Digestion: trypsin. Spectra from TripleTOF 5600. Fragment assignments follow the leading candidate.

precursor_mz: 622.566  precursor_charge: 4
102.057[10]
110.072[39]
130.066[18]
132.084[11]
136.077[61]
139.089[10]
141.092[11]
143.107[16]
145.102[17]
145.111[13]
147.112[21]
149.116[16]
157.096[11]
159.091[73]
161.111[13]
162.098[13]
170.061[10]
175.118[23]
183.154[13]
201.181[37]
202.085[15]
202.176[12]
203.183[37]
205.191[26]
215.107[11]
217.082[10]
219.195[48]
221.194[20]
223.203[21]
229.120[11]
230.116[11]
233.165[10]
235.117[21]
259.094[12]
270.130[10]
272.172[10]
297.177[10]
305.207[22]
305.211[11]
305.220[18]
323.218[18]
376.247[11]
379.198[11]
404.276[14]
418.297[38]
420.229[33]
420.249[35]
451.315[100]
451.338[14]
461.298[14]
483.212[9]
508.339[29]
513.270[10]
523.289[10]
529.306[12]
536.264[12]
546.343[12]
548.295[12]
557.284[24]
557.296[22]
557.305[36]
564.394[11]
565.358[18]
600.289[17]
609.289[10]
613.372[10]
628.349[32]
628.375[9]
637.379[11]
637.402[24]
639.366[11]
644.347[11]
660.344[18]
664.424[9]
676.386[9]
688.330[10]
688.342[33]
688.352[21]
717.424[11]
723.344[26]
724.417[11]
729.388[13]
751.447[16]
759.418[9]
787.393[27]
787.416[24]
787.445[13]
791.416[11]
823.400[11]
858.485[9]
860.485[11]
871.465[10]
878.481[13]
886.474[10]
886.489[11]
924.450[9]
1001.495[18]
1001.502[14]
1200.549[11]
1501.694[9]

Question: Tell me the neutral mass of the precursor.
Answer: 2486.235 Da, where the mass equals 4 times (m/z − 1.00728).

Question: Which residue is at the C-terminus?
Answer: Lysine, symbol K.

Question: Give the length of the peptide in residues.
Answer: Its length is 16 residues.

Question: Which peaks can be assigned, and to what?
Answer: y1 +K[+304.2054] 451.32, y2 +W 637.40, y3 +S 724.42, b2 +[+304.2054]-DH 557.30, b3 +M 688.34, b4 +V 787.42, b5 +V 886.47, b6 +D 1001.50, b8^2+ +SE 609.29, b10^2+ +LD 723.34, y5-NH3 878.48, y6-NH3^2+ 513.27, b8-H2O^2+ 600.29, a2 529.31, a3 660.34, imm(H) 110.07, imm(W) 159.09, tag ion 305.21

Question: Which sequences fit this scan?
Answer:
1) [+304.2054]-DHMVVDSELDFGNSWK[+304.2054], 0.99

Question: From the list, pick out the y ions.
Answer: y1, y2 and y3.